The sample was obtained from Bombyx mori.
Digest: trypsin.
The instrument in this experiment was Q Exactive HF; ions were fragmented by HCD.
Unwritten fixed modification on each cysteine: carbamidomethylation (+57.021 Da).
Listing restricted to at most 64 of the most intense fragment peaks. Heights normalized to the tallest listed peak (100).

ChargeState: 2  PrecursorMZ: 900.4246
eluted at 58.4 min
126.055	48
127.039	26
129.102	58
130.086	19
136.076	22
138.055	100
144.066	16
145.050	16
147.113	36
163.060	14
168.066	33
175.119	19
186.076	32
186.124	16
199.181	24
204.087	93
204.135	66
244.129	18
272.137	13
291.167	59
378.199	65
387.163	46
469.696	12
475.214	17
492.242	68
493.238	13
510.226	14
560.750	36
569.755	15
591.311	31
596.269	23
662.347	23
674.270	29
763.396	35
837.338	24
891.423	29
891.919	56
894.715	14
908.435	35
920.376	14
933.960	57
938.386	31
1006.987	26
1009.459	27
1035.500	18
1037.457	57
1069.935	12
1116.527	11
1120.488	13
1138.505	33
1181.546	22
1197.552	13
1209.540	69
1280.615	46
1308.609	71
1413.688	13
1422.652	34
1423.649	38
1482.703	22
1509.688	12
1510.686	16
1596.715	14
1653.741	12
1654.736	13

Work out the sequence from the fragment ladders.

In neutral form, the 2+ precursor at m/z 900.4246 has a mass of 1798.835 Da.

We read the y series from the C-terminus, starting from water plus a proton (19.018):
y1 147.113: +128.095 = K
y2 204.135: +57.022 = G
y3 291.167: +87.032 = S
y4 378.199: +87.032 = S
y5 492.242: +114.043 = N
y6 591.311: +99.069 = V
y7 662.347: +71.036 = A
y8 763.396: +101.049 = T
y? 1413.688: +650.292 = residues not identified by this step
Beyond the last y ion, up to the whole peptide (MH+): 386.15 = residues not identified by this step

b-ion ladder, read starting at the N-terminus, from a single proton (1.007):
b2 272.137: +271.130 = perhaps D + R (order unknown)
b3 387.163: +115.026 = D
b? 674.270: +287.107 = perhaps T + W (order unknown)
b? 837.338: +163.068 = Y
b? 938.386: +101.048 = T
b? 1037.457: +99.071 = V
b? 1138.505: +101.048 = T
b? 1209.540: +71.035 = A
b? 1308.609: +99.069 = V
b? 1422.652: +114.043 = N
b? 1509.688: +87.036 = S
b? 1596.715: +87.027 = S
b? 1653.741: +57.026 = G
Gap between the last b ion and the whole peptide (MH+, less water): 128.09 = K

Combined: (271.130 Da)D(287.107 Da)YTVTAVNSSGK. These steps give only the mass of each gap.

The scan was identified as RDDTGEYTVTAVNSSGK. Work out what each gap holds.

RD weighs 271.128, for the gap of 271.130.
TGE weighs 287.112, for the gap of 287.107.
Total: 1798.833 Da calculated, 1798.835 Da from the precursor.

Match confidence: 0.99
Annotation:
129.102 y1-H2O
130.086 y1-NH3
136.076 imm. Y
147.113 y1
186.124 y2-H2O
204.135 y2
272.137 b2
291.167 y3
378.199 y4
387.163 b3
469.696 b8 2+
475.214 y5-NH3
492.242 y5
510.226 b9-H2O 2+
560.750 b10-H2O 2+
569.755 b10 2+
591.311 y6
596.269 b11-H2O 2+
662.347 y7
674.270 b6
763.396 y8
837.338 b7
891.423 precursor-H2O 2+
891.919 precursor-NH3 2+
920.376 b8-H2O
938.386 b8
1009.459 a9
1037.457 b9
1120.488 b10-H2O
1138.505 b10
1181.546 a11
1209.540 b11
1280.615 a12
1308.609 b12
1413.688 y14
1422.652 b13
1423.649 b13 isotope
1509.688 b14
1510.686 b14 isotope
1596.715 b15
1653.741 b16
1654.736 b16 isotope